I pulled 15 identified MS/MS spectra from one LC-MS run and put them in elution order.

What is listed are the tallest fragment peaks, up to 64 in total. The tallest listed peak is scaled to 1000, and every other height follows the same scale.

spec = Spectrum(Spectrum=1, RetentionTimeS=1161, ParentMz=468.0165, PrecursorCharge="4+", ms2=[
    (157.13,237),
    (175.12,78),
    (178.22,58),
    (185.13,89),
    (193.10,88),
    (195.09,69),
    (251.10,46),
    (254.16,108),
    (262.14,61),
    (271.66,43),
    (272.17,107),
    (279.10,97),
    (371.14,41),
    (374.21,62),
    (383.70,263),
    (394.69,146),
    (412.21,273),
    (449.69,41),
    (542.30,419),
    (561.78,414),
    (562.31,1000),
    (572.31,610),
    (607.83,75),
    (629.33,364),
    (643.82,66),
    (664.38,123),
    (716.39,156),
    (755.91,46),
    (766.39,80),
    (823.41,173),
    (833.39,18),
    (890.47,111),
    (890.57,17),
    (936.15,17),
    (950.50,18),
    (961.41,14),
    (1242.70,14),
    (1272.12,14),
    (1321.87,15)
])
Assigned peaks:
y1 +R 175.12
y3 +AQ 374.21
y5 +PA 542.30
y5^2 271.66
y9 950.50
y13^2 716.39
y15^3 +PR 562.31
b2 +LA 185.13
b12^2 664.38
a2 157.13
Best candidate: LAPRPVERPPVDPAAQR (90%)
Modified residues: none
Explained intensity: 39%
Taxon: Mycolicibacterium smegmatis
Probable second peptide in the scan: GGYDALGHGNSVPR [z=3] - y2 272.17, y5 572.31, y6 629.33, y7 766.39, y8 823.41

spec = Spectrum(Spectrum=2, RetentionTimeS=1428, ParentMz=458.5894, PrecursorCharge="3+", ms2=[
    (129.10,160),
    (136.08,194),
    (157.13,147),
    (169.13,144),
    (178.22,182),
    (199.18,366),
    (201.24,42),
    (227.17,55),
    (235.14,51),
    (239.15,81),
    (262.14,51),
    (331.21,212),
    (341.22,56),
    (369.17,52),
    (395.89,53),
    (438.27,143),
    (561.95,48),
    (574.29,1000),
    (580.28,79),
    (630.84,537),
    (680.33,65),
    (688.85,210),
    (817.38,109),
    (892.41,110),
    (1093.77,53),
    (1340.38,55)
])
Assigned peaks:
y3 +GVR 331.21
y8 892.41
y10^2 +VR 574.29
y11^2 +I 630.84
b2 +II 227.17
a2 199.18
immonium Y 136.08
Best candidate: IIVRPYGEDGVR (90%)
Modified residues: none
Explained intensity: 58%
Taxon: Mycolicibacterium smegmatis

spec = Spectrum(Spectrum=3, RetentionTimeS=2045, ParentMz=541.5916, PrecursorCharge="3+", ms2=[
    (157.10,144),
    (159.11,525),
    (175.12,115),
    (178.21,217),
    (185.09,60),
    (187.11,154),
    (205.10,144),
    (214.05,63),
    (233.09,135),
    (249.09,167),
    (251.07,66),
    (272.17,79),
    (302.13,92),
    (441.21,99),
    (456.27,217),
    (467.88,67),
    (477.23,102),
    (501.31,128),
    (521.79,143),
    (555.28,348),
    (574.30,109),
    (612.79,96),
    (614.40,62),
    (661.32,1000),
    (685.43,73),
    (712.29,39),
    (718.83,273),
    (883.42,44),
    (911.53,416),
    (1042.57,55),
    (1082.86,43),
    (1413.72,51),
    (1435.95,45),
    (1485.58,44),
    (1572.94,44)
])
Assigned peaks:
y1 +R 175.12
y8^2 477.23
y10^2 +GV 555.28
y11^2 +D 612.79
y12^2 +P 661.32
y12^3 441.21
y13^2 +D 718.83
b2 +SV 187.11
b3 +D 302.13
a2 159.11
GV internal 157.10
Best candidate: SVDPDGVFASDMARR (90%)
Modified residues: none
Explained intensity: 54%
Taxon: Mycolicibacterium smegmatis
Probable second peptide in the scan: TMVTM[Oxidation]MPEALTKPR [z=3] - b2 233.09, y2 272.17, y4 501.31, y5 614.40, y6 685.43, y8 911.53, y9 1042.57

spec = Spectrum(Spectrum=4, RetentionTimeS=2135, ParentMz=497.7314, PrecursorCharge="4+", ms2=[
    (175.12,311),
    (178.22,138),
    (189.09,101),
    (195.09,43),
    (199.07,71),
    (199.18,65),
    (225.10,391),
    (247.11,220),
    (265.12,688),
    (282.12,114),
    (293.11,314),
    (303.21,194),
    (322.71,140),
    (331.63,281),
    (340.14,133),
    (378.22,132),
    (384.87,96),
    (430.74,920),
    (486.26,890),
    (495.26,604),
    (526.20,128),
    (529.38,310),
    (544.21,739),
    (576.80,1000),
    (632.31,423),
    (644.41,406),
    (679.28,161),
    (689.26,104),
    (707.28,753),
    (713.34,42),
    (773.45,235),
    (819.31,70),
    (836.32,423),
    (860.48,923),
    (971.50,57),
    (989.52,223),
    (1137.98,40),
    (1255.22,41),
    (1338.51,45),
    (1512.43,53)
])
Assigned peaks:
y1 +R 175.12
y2 +K 303.21
y4 +LL 529.38
y5 +D 644.41
y5^2 322.71
y6 +E 773.45
y7 +S 860.48
y7^2 430.74
y8 +E 989.52
y8^2 495.26
y9^2 +Y 576.80
y9^3 384.87
b2 +SH 225.10
b3 +G 282.12
b5 +FD 544.21
b6 +Y 707.28
b7 +E 836.32
y6-H2O^2 378.22
y8-H2O^2 486.26
y10-H2O^2 632.31
b5-H2O 526.20
b6-H2O 689.26
a6 679.28
HG internal 195.09
YE-CO internal 265.12
YE internal 293.11
Best candidate: SHGFDYEYESEDLLKR (99%)
Modified residues: none
Explained intensity: 89%
Taxon: Mycolicibacterium smegmatis

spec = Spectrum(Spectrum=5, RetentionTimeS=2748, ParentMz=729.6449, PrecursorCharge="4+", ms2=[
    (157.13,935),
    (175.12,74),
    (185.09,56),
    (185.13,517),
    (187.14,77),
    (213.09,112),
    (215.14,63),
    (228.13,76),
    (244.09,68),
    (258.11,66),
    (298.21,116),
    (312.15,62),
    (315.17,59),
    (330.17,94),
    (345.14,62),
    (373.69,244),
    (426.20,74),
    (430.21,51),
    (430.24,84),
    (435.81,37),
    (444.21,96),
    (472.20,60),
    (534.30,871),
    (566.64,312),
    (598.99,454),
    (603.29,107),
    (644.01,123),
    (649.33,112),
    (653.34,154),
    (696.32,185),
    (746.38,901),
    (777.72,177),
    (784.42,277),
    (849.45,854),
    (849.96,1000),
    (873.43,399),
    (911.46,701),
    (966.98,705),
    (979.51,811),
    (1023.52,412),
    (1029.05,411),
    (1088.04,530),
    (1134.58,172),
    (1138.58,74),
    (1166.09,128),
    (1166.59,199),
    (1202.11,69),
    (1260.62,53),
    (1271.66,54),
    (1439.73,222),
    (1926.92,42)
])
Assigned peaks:
y1 +R 175.12
y4 +PVY 534.30
y5 +D 649.33
y6 +P 746.38
y6^2 373.69
y7^2 +L 430.24
b15^2 849.45
b15^3 566.64
b16^3 +P 598.99
b17^2 +Y 979.51
b17^3 653.34
b18^2 +V 1029.05
DP-CO internal 185.09
DP internal 213.09
DPV internal 312.15
b15^2 13C 849.96
Best candidate: RPVNVPVLHLRGDEDPYVLPDPVYR (90%)
Modified residues: none
Explained intensity: 48%
Taxon: Mycolicibacterium smegmatis

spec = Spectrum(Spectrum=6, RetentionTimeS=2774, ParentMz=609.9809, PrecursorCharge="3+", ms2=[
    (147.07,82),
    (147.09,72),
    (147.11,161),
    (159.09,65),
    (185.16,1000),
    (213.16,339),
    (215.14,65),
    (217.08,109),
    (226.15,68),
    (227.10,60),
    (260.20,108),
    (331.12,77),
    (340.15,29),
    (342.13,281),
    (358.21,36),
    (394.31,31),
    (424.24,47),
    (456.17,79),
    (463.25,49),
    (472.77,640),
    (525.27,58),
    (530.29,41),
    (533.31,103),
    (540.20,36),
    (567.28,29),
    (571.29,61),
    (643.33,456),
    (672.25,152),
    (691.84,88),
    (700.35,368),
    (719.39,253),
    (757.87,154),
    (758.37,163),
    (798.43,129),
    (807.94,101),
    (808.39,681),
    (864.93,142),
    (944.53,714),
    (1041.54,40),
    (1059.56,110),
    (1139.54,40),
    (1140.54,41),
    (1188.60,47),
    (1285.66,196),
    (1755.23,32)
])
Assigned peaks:
y1 +K 147.11
y2 +L 260.20
y4 +SW 533.31
y5 +W 719.39
y6^2 +K 424.24
y7 +P 944.53
y7^2 472.77
y8 +D 1059.56
y8^2 530.29
y9 +E 1188.60
y10 +P 1285.66
y10^2 643.33
y11^2 +N 700.35
y12^2 +D 757.87
y13^2 +T 808.39
y14^2 +L 864.93
b2 +VL 213.16
y8-H2O 1041.54
b5-H2O 525.27
a2 185.16
LT internal 215.14
TD internal 217.08
PK internal 226.15
PE internal 227.10
TDN internal 331.12
PED internal 342.13
DNPE internal 456.17
PEDPK internal 567.28
PKWSWL internal 798.43
immonium W 159.09
y12^2 13C 758.37
Best candidate: VLTDNPEDPKWSWLK (99%)
Modified residues: none
Explained intensity: 89%
Taxon: Mycolicibacterium smegmatis

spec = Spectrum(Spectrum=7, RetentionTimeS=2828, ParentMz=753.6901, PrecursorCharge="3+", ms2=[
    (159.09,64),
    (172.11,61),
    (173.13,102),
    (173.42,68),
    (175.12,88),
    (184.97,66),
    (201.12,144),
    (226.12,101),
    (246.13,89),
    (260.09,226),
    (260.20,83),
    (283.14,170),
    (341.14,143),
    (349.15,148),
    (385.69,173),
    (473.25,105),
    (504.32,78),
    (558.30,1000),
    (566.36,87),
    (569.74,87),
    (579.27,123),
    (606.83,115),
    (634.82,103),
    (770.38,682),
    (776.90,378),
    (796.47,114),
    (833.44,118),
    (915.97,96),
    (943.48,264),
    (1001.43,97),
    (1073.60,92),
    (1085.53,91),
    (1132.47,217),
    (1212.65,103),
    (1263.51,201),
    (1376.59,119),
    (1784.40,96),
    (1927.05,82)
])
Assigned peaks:
y1 +R 175.12
y5 558.30
y7 +PD 770.38
y7^2 385.69
b9 1001.43
b10 +M 1132.47
b11 +M 1263.51
b12 +L 1376.59
SI-CO internal 173.13
SI internal 201.12
Best candidate: GFQSIHESDMMLLPDPNTAR (90%)
Modified residues: none
Explained intensity: 46%
Taxon: Mycolicibacterium smegmatis

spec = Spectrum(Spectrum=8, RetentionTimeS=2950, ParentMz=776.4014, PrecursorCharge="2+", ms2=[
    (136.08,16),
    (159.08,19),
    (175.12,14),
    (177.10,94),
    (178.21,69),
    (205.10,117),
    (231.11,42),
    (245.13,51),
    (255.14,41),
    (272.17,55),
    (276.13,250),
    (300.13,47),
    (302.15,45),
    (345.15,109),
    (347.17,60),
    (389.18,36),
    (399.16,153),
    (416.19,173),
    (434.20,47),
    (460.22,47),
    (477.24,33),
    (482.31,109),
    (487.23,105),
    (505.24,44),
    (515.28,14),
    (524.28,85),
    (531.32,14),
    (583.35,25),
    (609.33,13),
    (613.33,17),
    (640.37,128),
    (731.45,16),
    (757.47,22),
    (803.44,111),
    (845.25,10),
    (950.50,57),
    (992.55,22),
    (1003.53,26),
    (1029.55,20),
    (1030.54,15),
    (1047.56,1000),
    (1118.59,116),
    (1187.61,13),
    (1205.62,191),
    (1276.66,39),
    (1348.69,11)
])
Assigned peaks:
y1 +R 175.12
y2 +P 272.17
y4 +PL 482.31
y5 +T 583.35
y6 +G 640.37
y7 +Y 803.44
y8 +F 950.50
y9 +P 1047.56
y9^2 524.28
y10 +A 1118.59
y11 +S 1205.62
y12 +A 1276.66
b2 +GF 205.10
b3 +A 276.13
b4 +A 347.17
b5 +S 434.20
b6 +A 505.24
y2-NH3 255.14
y9-H2O 1029.55
y9-NH3 1030.54
y9-H2O^2 515.28
y11-H2O 1187.61
b5-H2O 416.19
b6-H2O 487.23
a2 177.10
a6 477.24
AS internal 159.08
PF internal 245.13
immonium Y 136.08
Best candidate: GFAASAPFYGTPLPR (99%)
Modified residues: none
Explained intensity: 81%
Taxon: Mycolicibacterium smegmatis

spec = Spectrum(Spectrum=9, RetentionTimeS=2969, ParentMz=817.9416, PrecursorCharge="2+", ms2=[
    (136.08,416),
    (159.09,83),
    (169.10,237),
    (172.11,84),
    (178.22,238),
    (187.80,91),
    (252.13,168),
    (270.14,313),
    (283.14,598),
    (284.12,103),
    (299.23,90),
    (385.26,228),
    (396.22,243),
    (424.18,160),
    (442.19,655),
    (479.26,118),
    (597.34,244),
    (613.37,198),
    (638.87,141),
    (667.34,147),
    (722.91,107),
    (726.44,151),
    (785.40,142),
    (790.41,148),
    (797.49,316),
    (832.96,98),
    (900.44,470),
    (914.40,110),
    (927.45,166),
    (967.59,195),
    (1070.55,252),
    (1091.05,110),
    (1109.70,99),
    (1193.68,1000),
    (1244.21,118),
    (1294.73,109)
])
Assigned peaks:
y3 +PIR 385.26
y5 +VE 613.37
y6 +L 726.44
y7 +A 797.49
y9 +GI 967.59
y11 +PE 1193.68
y11^2 597.34
y12 +T 1294.73
b5 442.19
y12-H2O^2 638.87
y14-H2O^2 722.91
b5-H2O 424.18
PA internal 169.10
PAT-H2O internal 252.13
PAT internal 270.14
DPA internal 284.12
Best candidate: GDPATPEGIALVEPIR (90%)
Modified residues: none
Explained intensity: 53%
Taxon: Mycolicibacterium smegmatis

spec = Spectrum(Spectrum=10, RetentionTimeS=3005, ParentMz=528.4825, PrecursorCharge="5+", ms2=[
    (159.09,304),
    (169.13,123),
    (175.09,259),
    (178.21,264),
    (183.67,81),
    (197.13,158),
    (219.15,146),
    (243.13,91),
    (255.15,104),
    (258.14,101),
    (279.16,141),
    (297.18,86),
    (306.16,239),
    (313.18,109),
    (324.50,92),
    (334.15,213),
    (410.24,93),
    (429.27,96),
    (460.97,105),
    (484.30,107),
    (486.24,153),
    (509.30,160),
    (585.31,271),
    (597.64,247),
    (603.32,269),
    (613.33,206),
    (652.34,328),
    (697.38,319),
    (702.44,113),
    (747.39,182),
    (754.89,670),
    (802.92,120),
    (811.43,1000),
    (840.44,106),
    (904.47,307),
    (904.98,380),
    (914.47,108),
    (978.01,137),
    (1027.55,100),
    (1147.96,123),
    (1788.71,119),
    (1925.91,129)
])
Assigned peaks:
y11^2 697.38
y12^2 +D 754.89
y13^2 +L 811.43
y14^2 +W 904.47
y14^3 603.32
y15^2 +F 978.01
y15^3 652.34
b3 +LSG 258.14
b5 +MP 486.24
b6 +V 585.31
y13-NH3^2 802.92
PV-CO internal 169.13
PV internal 197.13
EL internal 243.13
FW-CO internal 306.16
FW internal 334.15
immonium W 159.09
y14^2 13C 904.98
Best candidate: LSGMPVVFWLDTERPHEVELRK (90%)
Modified residues: none
Explained intensity: 61%
Taxon: Mycolicibacterium smegmatis

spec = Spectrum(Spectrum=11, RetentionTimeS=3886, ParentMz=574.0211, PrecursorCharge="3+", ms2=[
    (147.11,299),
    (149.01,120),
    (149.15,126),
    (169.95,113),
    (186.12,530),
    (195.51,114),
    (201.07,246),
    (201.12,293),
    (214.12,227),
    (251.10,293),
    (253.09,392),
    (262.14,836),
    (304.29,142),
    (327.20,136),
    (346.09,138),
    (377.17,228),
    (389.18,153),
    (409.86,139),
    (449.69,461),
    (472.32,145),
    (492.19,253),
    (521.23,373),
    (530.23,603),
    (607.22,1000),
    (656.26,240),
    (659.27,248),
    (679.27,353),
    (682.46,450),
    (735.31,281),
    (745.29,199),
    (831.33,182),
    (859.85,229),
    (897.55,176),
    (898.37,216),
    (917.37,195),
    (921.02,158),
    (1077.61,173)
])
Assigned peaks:
y4 472.32
y6 +PL 682.46
y8 +NT 897.55
b2 +NV 214.12
b3 +I 327.20
a2 186.12
Best candidate: NVILAAGALNTPLLLAR (90%)
Modified residues: none
Explained intensity: 16%

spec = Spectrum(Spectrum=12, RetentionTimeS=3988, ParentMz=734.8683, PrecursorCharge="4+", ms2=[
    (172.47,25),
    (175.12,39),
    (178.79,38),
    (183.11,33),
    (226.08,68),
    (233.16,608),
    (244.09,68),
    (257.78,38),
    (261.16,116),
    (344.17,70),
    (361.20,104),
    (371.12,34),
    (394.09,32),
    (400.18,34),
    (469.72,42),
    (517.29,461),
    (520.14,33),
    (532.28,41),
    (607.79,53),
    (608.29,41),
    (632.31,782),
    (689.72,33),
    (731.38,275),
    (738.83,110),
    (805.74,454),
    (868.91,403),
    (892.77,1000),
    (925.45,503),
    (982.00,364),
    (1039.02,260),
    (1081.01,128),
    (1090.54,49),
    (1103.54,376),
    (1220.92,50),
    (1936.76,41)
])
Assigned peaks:
y1 +R 175.12
y2 +W 361.20
y4 +GV 517.29
y5 +D 632.31
y6 +V 731.38
y23^3 892.77
b2 +FI 261.16
b15^2 868.91
b16^2 +I 925.45
b17^2 +L 982.00
b18^2 +N 1039.02
b19^2 +E 1103.54
y2-NH3 344.17
a2 233.16
NE-H2O internal 226.08
NE internal 244.09
Best candidate: FIFDSRDEAAAERLDILNEVDGVWR (90%)
Modified residues: none
Explained intensity: 81%
Taxon: Mycolicibacterium smegmatis

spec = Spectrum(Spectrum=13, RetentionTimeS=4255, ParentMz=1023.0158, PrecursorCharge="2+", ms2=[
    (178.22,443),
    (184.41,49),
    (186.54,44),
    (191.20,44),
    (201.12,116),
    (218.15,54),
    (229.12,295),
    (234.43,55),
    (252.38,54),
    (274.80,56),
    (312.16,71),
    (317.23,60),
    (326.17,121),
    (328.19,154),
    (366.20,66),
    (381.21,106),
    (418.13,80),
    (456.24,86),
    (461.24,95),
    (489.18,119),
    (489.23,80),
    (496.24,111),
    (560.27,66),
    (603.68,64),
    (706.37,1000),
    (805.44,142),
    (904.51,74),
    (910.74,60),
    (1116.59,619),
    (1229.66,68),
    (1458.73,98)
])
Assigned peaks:
y2 +AK 218.15
y3 +Y 381.21
y4 +D 496.24
y6 +PL 706.37
y7 +V 805.44
y8 +V 904.51
y10 +PD 1116.59
y11 +L 1229.66
y13 +ND 1458.73
b2 +DL 229.12
b3 +V 328.19
b5 +AG 456.24
a2 201.12
PDV internal 312.16
DLP internal 326.17
GMND internal 418.13
PLDY internal 489.23
PLDYA internal 560.27
Best candidate: DLVAGMNDLPDVVPLDYAK (99%)
Modified residues: none
Explained intensity: 73%
Taxon: Mycolicibacterium smegmatis

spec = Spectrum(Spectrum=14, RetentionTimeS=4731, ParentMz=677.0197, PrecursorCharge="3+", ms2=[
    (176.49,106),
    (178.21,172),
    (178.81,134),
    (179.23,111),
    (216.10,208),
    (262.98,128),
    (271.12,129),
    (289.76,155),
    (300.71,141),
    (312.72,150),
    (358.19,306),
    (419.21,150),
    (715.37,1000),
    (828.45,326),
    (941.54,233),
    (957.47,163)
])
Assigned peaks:
y5^2 358.19
y6 +L 828.45
y7 +L 941.54
b2 +SQ 216.10
b6 715.37
b8 +QN 957.47
Best candidate: SQVLWTQNMLLPWAWR (90%)
Modified residues: none
Explained intensity: 62%
Taxon: Mycolicibacterium smegmatis

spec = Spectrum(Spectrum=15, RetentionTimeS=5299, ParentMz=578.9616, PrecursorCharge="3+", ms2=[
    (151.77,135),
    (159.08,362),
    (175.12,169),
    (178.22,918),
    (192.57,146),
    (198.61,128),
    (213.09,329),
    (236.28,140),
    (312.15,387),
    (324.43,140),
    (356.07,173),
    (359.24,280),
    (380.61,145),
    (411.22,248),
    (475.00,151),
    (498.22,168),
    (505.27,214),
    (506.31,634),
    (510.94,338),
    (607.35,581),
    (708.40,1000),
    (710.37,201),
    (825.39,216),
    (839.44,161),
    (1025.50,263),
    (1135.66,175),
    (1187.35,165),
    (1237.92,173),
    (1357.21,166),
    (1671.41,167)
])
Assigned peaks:
y1 +R 175.12
y3 +LA 359.24
y4 +F 506.31
y5 +T 607.35
y6 +T 708.40
y7 +M 839.44
y9 +DA 1025.50
b5 498.22
b7 +VL 710.37
b8 +D 825.39
y7-H2O^2 411.22
a2 159.08
PD internal 213.09
PDV internal 312.15
Best candidate: DAPDVVLDAMTTFLAR (99%)
Modified residues: none
Explained intensity: 59%
Taxon: Mycolicibacterium smegmatis

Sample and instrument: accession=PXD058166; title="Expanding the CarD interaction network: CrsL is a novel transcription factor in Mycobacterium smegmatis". The analysed material came from Mycolicibacterium smegmatis. Experimental condition: material: cells; genotype: ApeB-FLAG; treatment: anhydrotetracycline induction; dose: 10 ng/mL anhydrotetracycline; time: stationary phase (24 h); medium: Middlebrook 7H9 with 0.2% glycerol and 0.05% Tween 80; extract: anti-FLAG immunoprecipitation eluate. Digested with trypsin. The peptide ions were fragmented by HCD; the mass spectrometer was Orbitrap Fusion Lumos.